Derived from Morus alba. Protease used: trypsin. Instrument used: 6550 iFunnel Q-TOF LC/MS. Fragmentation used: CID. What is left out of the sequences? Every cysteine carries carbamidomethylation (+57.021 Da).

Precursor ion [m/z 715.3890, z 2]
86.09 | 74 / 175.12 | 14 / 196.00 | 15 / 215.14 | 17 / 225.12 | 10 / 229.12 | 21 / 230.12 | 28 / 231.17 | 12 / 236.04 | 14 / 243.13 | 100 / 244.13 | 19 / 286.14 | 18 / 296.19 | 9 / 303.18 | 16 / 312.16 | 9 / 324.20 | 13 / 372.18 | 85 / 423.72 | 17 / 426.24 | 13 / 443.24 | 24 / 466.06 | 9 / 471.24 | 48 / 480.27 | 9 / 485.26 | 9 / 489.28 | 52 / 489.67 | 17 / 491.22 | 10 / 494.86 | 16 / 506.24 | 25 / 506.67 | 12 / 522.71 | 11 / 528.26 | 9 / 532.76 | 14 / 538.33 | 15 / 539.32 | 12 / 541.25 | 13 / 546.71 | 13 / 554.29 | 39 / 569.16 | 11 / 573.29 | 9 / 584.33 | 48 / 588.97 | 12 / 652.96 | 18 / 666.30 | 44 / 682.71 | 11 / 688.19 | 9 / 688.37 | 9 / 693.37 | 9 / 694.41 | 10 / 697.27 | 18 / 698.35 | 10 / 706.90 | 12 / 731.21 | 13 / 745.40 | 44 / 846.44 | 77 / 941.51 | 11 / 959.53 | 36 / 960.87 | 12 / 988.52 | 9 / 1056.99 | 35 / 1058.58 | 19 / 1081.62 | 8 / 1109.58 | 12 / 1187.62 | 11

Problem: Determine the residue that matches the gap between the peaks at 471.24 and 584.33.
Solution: A difference of 113.09 is observed; it matches leucine or isoleucine (L/I), residue mass 113.08.

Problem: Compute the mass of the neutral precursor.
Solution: Computed: 1428.763 Da. Method: (m/z − 1.00728) × 2.

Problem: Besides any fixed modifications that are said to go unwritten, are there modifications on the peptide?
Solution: No, nothing to report.

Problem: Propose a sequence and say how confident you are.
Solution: IEEVITGQASVQR (99%)

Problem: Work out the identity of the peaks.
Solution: 243.13 -> b2, 372.18 -> b3, 846.44 -> y8, 86.09 -> imm. L/I, 489.28 -> y4, 584.33 -> b5, 471.24 -> b4, 745.40 -> y7, 959.53 -> y9, 229.12 -> int. EV, 1058.58 -> y10, 423.72 -> y8^2, 215.14 -> a2, 303.18 -> y2, 175.12 -> y1, 1109.58 -> b11-H2O, 1187.62 -> y11, 941.51 -> b9, 225.12 -> b2-H2O, 480.27 -> y9^2, 688.37 -> y6

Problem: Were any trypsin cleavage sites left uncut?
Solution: No missed cleavages.

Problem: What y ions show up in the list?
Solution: y1, y2, y4, y6, y7, y8, y9, y10 and y11.

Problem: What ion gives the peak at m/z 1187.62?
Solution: m/z 1187.62, ion y11, the last 11 residues (EVITGQASVQR), charge 1+.

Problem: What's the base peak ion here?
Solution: m/z 243.13, ion b2, the first 2 residues (IE), charge 1+.